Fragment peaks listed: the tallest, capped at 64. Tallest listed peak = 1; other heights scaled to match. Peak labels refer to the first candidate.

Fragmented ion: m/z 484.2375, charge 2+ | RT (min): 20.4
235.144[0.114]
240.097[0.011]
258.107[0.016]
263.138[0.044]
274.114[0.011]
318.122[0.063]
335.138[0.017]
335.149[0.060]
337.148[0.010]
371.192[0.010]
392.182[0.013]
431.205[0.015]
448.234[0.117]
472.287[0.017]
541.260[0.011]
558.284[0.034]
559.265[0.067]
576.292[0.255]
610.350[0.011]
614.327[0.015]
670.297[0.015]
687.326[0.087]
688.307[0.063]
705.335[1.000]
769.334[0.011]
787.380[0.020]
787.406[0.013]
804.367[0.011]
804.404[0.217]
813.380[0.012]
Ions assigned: 235.144 [a2], 240.097 [internal EQ-H2O], 258.107 [internal EQ], 263.138 [b2], 318.122 [y2-NH3], 335.149 [y2], 371.192 [internal EQL], 392.182 [b3], 431.205 [y3-NH3], 448.234 [y3], 558.284 [y4-H2O], 559.265 [y4-NH3], 576.292 [y4], 687.326 [y5-H2O], 688.307 [y5-NH3], 705.335 [y5], 787.380 [y6-NH3], 804.404 [y6]
Putative IDs:
1. YVEQLC[Carbamidomethyl]R - 99%
Modified residues: carbamidomethylation on C6
Elemental formula: C41H66N12O13S
Explained intensity: 93%
From protein: Riboflavin synthase (CCNA_00930, A0A0H3C6P4)
Position in protein: 194-200
Order not fixed by the main ion series: C6-R7

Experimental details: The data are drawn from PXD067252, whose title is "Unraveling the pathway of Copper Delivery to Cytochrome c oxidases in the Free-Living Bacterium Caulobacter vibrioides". Source species: Caulobacter vibrioides NA1000. The sample: strain: NA1000; material: whole cells. Proteins were proteolysed with trypsin. Source instrument: timsTOF Pro.